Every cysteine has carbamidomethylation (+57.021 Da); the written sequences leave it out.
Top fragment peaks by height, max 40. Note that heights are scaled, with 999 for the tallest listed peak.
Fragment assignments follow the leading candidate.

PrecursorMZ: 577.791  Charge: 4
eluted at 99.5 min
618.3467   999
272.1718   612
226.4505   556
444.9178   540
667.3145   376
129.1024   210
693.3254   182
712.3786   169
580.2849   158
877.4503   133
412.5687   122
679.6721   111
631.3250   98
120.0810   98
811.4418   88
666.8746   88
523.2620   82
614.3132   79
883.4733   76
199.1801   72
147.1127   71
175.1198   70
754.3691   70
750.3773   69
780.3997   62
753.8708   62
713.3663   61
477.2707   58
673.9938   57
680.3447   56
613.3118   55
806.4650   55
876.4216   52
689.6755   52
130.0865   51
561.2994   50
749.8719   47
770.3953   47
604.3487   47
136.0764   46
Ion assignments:
175.1198,y1
272.1718,y2
614.3132,b5
713.3663,b6
770.3953,b7
883.4733,b8
561.2994,b10 2+
679.6721,b18 3+
Match: DRGWVVGIHTISDQDNKDPR
P(correct): 90%
PTMs: none; Molecular formula: C98H154N32O33; Monoisotopic mass: 2307.1356 Da; Backbone bonds with an ion: 7 of 19; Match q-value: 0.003; Neutral mass: 2307.135 Da; Residues whose order the peaks leave open: D1-V5, H9-T10, I11-D18

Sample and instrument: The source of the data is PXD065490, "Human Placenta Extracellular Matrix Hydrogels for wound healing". The biological material was derived from Homo sapiens. Sample details: material: decellularized placental extracellular matrix. Cleavage enzyme: trypsin. Mass spectrometer: Orbitrap Exploris 480.